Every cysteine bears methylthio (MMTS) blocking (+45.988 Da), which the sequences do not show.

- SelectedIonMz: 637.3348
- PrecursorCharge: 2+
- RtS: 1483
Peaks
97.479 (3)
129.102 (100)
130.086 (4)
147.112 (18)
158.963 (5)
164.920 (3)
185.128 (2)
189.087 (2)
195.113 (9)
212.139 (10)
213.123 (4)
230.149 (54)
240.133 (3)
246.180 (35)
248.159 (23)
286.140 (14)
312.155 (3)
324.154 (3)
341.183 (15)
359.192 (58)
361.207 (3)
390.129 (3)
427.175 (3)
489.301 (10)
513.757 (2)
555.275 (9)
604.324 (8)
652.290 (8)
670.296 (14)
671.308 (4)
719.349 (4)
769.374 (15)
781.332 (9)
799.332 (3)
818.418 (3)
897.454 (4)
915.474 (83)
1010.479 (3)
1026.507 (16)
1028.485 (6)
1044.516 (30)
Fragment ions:
129.10: y1-H2O
130.09: y1-NH3
147.11: y1
212.14: b2-H2O
213.12: b2-NH3
230.15: b2
246.18: y2
312.16: int(PVD)
341.18: b3-H2O
359.19: b3
361.21: y3
489.30: y4
513.76: y9-H2O^2
555.28: b10-H2O^2
604.32: y5
719.35: y6
818.42: y7
915.47: y8
1010.48: b9-H2O
1026.51: y9-H2O
1028.49: b9
1044.52: y9
Best match: TKEPVDDKDVK, probability 99%
Mods: none; Error: -0.9 ppm; Share of listed intensity explained: 79%; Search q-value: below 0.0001; Protein: Fatty acid synthase subunit alpha (FAS2, P19097); Protein positions: 1080-1090; Species: Saccharomyces cerevisiae; Measured neutral mass: 1272.655 Da; Order not fixed by the main ion series: T1-K2

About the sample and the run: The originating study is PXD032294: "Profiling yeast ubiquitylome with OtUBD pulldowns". organism=Saccharomyces cerevisiae. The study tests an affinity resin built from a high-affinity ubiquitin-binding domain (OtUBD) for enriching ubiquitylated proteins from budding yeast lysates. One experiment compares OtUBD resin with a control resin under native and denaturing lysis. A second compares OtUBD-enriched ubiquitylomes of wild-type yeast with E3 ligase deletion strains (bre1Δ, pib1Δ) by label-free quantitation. Experimental condition: material: whole cell lysate, affinity pulldown eluate; medium: YPD; time: mid-exponential phase. Proteins were subjected to digestion with trypsin. Acquired on Q Exactive.